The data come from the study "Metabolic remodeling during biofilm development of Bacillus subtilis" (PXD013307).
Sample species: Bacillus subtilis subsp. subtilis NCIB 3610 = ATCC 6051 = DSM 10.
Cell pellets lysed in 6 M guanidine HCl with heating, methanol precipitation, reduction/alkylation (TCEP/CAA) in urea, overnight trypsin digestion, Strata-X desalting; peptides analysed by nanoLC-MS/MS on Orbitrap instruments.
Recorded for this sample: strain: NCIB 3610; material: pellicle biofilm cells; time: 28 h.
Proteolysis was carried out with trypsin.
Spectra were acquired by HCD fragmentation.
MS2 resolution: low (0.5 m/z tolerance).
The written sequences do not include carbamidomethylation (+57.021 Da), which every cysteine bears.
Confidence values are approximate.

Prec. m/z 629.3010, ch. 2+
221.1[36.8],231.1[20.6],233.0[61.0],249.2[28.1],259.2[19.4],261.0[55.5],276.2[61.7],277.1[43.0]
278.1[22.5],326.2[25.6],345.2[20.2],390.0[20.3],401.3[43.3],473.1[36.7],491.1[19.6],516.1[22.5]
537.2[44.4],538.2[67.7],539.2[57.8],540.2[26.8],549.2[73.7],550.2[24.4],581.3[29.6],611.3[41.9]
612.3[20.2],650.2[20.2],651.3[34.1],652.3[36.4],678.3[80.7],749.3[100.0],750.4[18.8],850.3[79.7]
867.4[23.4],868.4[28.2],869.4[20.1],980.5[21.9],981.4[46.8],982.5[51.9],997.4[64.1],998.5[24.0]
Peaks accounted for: 345.2 = y3 +AVR, 549.2 = y5 +GF, 678.3 = y6 +E, 749.3 = y7 +A, 850.3 = y8 +T, 997.4 = y9 +F, 261.0 = b2 +EM, 980.5 = y9-NH3, 390.0 = b3-H2O, 491.1 = b4-H2O, 233.0 = a2, 550.2 = y5 M+1, 750.4 = y7 M+1, 998.5 = y9 M+1
Proposed sequence: EMFTAEGFAVR (confidence 0.99)
Modified residues: none; Elemental formula: C56H84N14O17S; Monoisotopic mass: 1256.5860 Da; Mass error: +1.2 ppm; Matched intensity: 42%; Bond coverage: 6 of 10; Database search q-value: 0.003; Taxon: Bacillus subtilis; Precursor neutral mass: 1256.587 Da